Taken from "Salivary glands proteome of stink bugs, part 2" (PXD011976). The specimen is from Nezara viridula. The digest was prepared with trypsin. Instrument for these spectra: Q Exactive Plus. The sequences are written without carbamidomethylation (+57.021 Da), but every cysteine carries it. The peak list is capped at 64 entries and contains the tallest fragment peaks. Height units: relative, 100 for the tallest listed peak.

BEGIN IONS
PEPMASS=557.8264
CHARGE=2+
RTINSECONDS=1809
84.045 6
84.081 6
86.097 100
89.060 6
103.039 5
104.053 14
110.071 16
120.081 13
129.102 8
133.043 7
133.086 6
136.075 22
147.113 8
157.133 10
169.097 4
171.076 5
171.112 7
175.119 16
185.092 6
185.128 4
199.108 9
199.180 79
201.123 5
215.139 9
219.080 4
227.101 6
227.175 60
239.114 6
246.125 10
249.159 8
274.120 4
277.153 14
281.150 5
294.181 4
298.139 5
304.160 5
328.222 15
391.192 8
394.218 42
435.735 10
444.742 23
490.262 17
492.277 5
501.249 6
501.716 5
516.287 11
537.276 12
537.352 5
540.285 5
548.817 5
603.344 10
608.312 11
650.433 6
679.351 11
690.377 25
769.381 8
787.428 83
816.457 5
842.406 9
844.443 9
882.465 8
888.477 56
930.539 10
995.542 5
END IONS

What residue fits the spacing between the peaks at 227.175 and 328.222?
Taking the difference yields 101.047, in agreement with threonine (T), residue mass 101.048.

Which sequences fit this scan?
LITPSIVSER
How sure: 99%

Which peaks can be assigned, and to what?
84.045: immonium E-H2O
86.097: immonium L/I
171.112: int(TP-CO)
175.119: y_1+
185.092: int(PS)
199.108: int(TP)
199.180: a_2+
201.123: int(SI)
215.139: int(IT)
227.175: b_2+
304.160: y_2+
328.222: b_3+
391.192: y_3+
394.218: y_7++
435.735: y_8-H2O++
444.742: y_8++
490.262: y_4+
492.277: y_9-H2O++
548.817: parent-H2O++
603.344: y_5+
690.377: y_6+
787.428: y_7+
888.477: y_8+

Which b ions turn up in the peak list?
b2 and b3.

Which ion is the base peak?
The peak at m/z 86.097 is assigned to immonium L/I, which represents the immonium ion of leucine or isoleucine.

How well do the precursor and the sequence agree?
The calculated m/z is 557.8270, so the error is -1.0 ppm.

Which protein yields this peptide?
40S ribosomal protein S25 (NEZAVI_LOCUS9837, A0A9P0MS52), residues 35 to 44.